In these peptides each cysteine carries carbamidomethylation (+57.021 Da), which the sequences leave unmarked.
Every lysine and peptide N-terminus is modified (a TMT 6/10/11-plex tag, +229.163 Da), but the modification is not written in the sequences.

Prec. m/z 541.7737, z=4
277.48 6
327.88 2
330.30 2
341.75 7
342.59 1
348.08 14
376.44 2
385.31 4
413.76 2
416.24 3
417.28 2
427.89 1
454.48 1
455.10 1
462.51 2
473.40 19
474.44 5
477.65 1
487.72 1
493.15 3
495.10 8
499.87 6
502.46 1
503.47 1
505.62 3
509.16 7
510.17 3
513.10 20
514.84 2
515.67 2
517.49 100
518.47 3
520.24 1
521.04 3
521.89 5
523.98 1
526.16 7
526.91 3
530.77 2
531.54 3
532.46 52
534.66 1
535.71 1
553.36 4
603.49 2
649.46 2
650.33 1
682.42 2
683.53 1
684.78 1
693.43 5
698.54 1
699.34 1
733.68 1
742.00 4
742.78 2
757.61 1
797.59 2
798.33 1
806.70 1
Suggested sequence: SVHESGQNHRYS(+79.97)PK (probable, 95%)
Modified residues: phosphorylation on S12 | Calculated monoisotopic mass: 2163.0628 Da | Precursor error: +1.3 ppm | Explained intensity: 42% | From protein: Neurabin-1 (Ppp1r9a, H3BJD6) | Taxon: Mus musculus
Labelled peaks: 473.40 = y2, 742.00 = y10++, 416.24 = b2, 553.36 = b3, 682.42 = b4, 499.87 = y6-H3PO4++, 649.46 = y9-H3PO4++, 517.49 = parent-H3PO4++++, 474.44 = y2 iso1

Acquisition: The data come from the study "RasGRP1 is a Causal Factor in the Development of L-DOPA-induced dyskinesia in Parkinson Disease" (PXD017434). Derived from Mus musculus. The sample: material: striatum; treatment: L-DOPA; extract: phosphopeptide enrichment (Fe-NTA). The sample was digested using trypsin. The fragmentation method was CID, and the measurements were made on Orbitrap Fusion. Expect fragment mass errors of up to 0.5 m/z.